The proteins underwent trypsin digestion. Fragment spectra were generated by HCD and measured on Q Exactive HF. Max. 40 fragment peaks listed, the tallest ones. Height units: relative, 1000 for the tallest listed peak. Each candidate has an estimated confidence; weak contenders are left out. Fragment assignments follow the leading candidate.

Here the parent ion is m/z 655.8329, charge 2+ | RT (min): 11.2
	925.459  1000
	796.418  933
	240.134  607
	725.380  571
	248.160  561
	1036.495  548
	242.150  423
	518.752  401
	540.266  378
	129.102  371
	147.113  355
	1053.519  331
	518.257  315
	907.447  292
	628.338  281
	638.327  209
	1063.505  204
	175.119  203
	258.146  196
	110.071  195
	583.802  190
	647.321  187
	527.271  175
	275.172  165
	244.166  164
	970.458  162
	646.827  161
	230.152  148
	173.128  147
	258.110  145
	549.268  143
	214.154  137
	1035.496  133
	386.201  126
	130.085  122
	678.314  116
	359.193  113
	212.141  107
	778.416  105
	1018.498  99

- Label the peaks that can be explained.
  147.113 y1 +K, 248.160 y2 +T, 540.266 y4 +YE, 725.380 y6 +GK, 796.418 y7 +A, 925.459 y8 +E, 1053.519 y9 +Q, 583.802 y10 2+ +L, 258.146 b3 +GSL, 386.201 b4 +Q, 1063.505 b10, 129.102 y1-H2O, 130.085 y1-NH3, 359.193 y3-H2O, 778.416 y7-H2O, 907.447 y8-H2O, 1036.495 y9-NH3, 518.257 y9-H2O 2+, 518.752 y9-NH3 2+, 240.134 b3-H2O, 230.152 a3, 646.827 precursor-H2O 2+, 647.321 precursor-NH3 2+, 214.154 int(LQ-CO), 242.150 int(LQ), 258.110 int(QE)

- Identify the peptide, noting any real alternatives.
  {"GSLQEAGKYETK": "firm, 99%"}